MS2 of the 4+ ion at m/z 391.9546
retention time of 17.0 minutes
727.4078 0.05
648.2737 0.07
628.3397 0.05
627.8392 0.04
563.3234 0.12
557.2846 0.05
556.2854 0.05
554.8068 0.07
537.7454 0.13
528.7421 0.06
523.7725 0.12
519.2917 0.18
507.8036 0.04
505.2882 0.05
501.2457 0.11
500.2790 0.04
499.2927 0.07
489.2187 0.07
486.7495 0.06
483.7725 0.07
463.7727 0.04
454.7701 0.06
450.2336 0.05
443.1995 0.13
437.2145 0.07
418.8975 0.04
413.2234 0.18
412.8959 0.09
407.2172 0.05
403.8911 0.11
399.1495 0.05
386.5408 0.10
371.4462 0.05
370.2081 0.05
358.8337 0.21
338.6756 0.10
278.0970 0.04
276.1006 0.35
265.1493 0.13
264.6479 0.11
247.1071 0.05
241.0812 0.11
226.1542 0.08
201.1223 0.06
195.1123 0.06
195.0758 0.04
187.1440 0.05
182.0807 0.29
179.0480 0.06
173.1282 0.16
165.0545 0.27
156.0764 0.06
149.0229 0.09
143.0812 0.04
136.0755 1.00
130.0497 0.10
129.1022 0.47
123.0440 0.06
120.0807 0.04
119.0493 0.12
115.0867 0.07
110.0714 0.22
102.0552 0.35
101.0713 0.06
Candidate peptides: {"GGKKENLKAAQEEY": "confident, 99%"}
Chemical formula: C67H109N19O24
Calculated monoisotopic mass: 1563.7893 Da
Precursor mass error: +0.0 ppm
Protein: Fructose-bisphosphate aldolase A (ALDOA, P04075)
Order not shown by the fragments: G1-E5, N6-L7, K8-A9
Annotated peaks: 182.0807 -> y1 | 500.2790 -> b5 | 727.4078 -> b7 | 463.7727 -> b9++ | 499.2927 -> b10++ | 563.3234 -> b11++ | 627.8392 -> b12++ | 418.8975 -> b12+++ | 454.7701 -> b9-H2O++ | 554.8068 -> b11-NH3++ | 101.0713 -> imm(Q) | 102.0552 -> imm(E) | 136.0755 -> imm(Y) | 628.3397 -> b12++ isotope

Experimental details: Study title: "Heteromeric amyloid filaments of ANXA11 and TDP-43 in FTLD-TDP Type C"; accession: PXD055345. Origin (species): Homo sapiens. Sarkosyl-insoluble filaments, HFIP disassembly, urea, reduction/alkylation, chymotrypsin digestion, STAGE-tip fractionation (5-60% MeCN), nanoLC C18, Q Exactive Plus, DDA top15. Sample conditions: material: prefrontal cortex, sarkosyl-insoluble filament extract; clinical group: FTLD-TDP type C; extract: sarkosyl-insoluble, chymotrypsin digest; fraction: 1. Digest: chymotrypsin. How were the spectra acquired? On Q Exactive Plus, using HCD.